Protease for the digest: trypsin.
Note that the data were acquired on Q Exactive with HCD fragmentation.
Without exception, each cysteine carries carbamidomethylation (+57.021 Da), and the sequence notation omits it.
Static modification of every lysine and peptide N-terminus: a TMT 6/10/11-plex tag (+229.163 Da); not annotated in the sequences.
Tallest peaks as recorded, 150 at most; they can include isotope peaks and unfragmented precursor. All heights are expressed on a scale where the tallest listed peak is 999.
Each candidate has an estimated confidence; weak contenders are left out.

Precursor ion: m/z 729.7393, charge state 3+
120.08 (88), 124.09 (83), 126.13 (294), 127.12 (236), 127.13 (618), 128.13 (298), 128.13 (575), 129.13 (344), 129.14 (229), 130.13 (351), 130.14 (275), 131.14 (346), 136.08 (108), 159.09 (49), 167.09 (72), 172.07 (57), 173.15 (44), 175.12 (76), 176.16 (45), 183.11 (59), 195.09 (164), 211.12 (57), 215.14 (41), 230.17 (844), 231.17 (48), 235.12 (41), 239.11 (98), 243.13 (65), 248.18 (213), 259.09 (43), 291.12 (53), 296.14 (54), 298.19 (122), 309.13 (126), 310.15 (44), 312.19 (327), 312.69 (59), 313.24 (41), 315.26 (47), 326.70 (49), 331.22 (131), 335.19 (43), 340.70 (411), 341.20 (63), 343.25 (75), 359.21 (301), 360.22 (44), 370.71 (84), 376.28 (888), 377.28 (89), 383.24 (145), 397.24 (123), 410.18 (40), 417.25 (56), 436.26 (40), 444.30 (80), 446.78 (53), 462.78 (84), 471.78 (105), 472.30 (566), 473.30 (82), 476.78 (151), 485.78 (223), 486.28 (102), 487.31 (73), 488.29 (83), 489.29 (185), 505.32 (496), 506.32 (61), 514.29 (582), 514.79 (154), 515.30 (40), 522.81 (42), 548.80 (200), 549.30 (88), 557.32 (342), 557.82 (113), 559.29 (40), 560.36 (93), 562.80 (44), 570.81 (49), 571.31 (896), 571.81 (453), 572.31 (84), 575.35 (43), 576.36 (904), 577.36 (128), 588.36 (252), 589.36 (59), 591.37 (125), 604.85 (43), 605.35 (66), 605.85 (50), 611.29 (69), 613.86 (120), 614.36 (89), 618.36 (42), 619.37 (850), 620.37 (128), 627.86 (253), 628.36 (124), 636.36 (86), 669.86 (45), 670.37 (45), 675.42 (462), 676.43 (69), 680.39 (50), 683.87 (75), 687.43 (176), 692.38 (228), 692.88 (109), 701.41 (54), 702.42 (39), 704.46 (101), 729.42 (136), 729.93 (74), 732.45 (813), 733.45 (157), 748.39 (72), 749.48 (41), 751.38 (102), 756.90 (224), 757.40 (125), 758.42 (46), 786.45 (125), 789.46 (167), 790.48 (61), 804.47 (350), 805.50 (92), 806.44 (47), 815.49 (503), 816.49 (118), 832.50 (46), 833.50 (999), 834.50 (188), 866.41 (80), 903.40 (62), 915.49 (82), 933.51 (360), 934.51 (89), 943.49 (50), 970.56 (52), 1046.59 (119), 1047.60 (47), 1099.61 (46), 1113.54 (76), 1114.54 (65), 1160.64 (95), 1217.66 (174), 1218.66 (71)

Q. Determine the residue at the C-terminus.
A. Lysine, K.

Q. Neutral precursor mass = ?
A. Using (m/z − 1.00728) × 3, the mass is 2186.196 Da.

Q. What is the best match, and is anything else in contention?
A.
* ELFLTHGNLEEVAEK (99%)

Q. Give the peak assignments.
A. {"120.08": "immonium F", "126.13": "reporter", "127.12": "reporter", "127.13": "reporter", "128.13": "reporter", "128.13": "reporter", "129.13": "reporter", "129.14": "reporter", "130.13": "reporter", "130.14": "reporter", "131.14": "reporter", "167.09": "internal-HG-CO", "172.07": "internal-GN", "195.09": "internal-HG", "211.12": "internal-TH-CO", "215.14": "internal-LT", "230.17": "intact tag", "231.17": "intact tag isotope", "239.11": "internal-TH", "243.13": "internal-LE", "259.09": "internal-EE", "296.14": "internal-THG", "309.13": "internal-HGN", "331.22": "a1", "359.21": "b1", "360.22": "b1 isotope", "376.28": "y1", "377.28": "y1 isotope", "410.18": "internal-THGN", "444.30": "a2", "472.30": "b2", "473.30": "b2 isotope", "476.78": "b6-H2O(2+)", "485.78": "b6(2+)", "486.28": "b6(2+) isotope", "487.31": "y2-H2O", "488.29": "y2-NH3", "505.32": "y2", "506.32": "y2 isotope", "514.29": "b7(2+)", "514.79": "b7(2+) isotope", "515.30": "b7(2+) 2nd isotope", "562.80": "b8-NH3(2+)", "571.31": "b8(2+)", "571.81": "b8(2+) isotope", "572.31": "b8(2+) 2nd isotope", "576.36": "y3", "577.36": "y3 isotope", "591.37": "a3", "619.37": "b3", "620.37": "b3 isotope", "627.86": "b9(2+)", "628.36": "b9(2+) isotope", "675.42": "y4", "676.43": "y4 isotope", "683.87": "b10-NH3(2+)", "692.38": "b10(2+)", "692.88": "b10(2+) isotope", "704.46": "a4", "732.45": "b4", "733.45": "b4 isotope", "748.39": "b11-NH3(2+)", "756.90": "b11(2+)", "757.40": "b11(2+) isotope", "786.45": "y5-H2O", "804.47": "y5", "805.50": "a5", "806.44": "b12(2+)", "815.49": "b5-H2O", "816.49": "b5-H2O isotope", "833.50": "b5", "834.50": "b5 isotope", "915.49": "y6-H2O", "933.51": "y6", "934.51": "y6 isotope", "970.56": "b6", "1046.59": "y7", "1047.60": "y7 isotope", "1160.64": "y8", "1217.66": "y9", "1218.66": "y9 isotope"}

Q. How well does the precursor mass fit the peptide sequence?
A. Expected m/z 729.7402; deviation -1.3 ppm.

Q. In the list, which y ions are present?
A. y1, y2, y3, y4, y5, y6, y7, y8 and y9.

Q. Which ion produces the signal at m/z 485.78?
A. Ion b6(2+) is the peak at m/z 485.78: the first 6 residues (ELFLTH), charge 2+.